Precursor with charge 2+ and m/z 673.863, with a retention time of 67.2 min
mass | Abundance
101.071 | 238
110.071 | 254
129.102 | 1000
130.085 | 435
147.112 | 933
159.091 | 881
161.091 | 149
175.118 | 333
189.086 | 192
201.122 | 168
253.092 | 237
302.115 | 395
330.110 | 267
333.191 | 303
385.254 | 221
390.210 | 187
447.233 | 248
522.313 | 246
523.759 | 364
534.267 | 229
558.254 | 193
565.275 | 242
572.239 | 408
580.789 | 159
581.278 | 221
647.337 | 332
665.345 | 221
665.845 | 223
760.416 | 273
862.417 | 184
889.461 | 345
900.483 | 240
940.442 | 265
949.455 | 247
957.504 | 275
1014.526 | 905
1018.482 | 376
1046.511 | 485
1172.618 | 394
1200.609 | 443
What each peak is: 101.071 -> Q immonium; 129.102 -> y1-H2O; 130.085 -> y1-NH3; 147.112 -> y1; 159.091 -> W immonium; 201.122 -> internal-TV; 333.191 -> y2; 390.210 -> y3; 447.233 -> y4; 534.267 -> y5; 665.345 -> prec-NH3 2+; 665.845 -> prec-NH3 2+ M+1; 900.483 -> b9; 957.504 -> b10; 1014.526 -> b11; 1172.618 -> y12-H2O; 1200.609 -> b12
Putative peptide: RAQTVGSLSGGWK 90%
Formula: C58H95N19O18 | Theoretical neutral mass: 1345.7102 Da | Share of listed intensity explained: 53% | Bonds covered: 5 of 12 | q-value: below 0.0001 | Source protein: [NU+] prion formation protein 1 (NEW1, Q08972) | Location: 681-693 | Taxon: Saccharomyces cerevisiae | Observed mass: 1345.711 Da | Residues whose order the peaks leave open: R1-L8

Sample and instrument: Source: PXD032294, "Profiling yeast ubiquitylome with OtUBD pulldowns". Sample: Saccharomyces cerevisiae. Recorded for this sample: material: whole cell lysate, affinity pulldown eluate; medium: YPD; time: mid-exponential phase. Peptides were generated by digestion with trypsin. The measurements were made on Q Exactive.